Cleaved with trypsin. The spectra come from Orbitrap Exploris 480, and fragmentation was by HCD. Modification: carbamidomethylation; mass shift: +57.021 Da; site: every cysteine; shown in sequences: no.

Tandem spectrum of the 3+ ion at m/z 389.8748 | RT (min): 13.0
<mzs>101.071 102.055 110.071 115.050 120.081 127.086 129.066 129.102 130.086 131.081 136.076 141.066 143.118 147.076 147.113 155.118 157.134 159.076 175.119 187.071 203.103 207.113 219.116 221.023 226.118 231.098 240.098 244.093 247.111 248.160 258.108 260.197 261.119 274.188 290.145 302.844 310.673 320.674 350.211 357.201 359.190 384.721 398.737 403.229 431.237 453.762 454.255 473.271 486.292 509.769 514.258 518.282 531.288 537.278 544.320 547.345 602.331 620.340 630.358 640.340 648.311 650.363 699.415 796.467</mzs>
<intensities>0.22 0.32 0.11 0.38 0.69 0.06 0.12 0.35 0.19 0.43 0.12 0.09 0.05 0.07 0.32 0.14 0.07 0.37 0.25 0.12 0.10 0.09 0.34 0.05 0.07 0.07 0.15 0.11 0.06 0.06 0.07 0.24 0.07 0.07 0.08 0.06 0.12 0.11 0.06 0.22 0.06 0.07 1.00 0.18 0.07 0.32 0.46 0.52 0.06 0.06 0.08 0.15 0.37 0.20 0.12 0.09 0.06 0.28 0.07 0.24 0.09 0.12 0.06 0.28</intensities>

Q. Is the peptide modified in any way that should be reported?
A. Modifications to report: none.

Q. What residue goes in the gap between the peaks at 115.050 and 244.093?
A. Gap 129.043: glutamate (E), residue mass 129.043.

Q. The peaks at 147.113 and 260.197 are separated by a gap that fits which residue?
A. The observed gap, 113.084, agrees with the residue mass of leucine or isoleucine (L/I), 113.084.

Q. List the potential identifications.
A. GGEQPGRPELK
Match confidence: 99%

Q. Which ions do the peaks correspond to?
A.
101.071 → immonium Q
102.055 → immonium E
115.050 → b2
129.102 → y1-H2O
130.086 → y1-NH3
147.113 → y1
244.093 → b3
260.197 → y2
350.211 → y6²⁺
398.737 → y7²⁺
453.762 → y8-H2O²⁺
454.255 → y8-NH3²⁺
486.292 → y4
518.282 → y9-H2O²⁺
537.278 → internal PGRPE
650.363 → internal PGRPEL
699.415 → y6
796.467 → y7

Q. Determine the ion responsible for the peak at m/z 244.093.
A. m/z: 244.093 | Ion: b3 | Description: the first 3 residues (GGE), charge 1+